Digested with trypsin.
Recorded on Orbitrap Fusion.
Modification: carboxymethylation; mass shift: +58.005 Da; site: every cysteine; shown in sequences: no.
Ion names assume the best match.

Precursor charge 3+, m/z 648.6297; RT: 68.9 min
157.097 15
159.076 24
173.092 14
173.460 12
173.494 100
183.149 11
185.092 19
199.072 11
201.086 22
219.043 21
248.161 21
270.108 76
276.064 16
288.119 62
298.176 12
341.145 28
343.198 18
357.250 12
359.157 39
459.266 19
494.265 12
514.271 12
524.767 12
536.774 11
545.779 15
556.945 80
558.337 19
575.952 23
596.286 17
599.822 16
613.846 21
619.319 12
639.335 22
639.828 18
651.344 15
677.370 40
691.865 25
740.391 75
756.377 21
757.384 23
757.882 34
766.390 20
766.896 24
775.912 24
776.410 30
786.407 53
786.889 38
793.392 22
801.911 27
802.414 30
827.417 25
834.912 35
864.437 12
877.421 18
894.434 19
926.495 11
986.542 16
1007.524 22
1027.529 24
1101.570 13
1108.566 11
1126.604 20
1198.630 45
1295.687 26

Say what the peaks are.
* 619.319 = y5+
* 756.377 = y6+
* 827.417 = y7+
* 926.495 = y8+
* 1027.529 = y9+
* 514.271 = y9++
* 1126.604 = y10+
* 677.370 = y13++
* 757.882 = y14++
* 834.912 = y16++
* 556.945 = y16+++
* 575.952 = y17+++
* 219.043 = b2+
* 276.064 = b3+

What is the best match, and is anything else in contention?
CGGPGCGGLVTVAHSAWQK - 0.99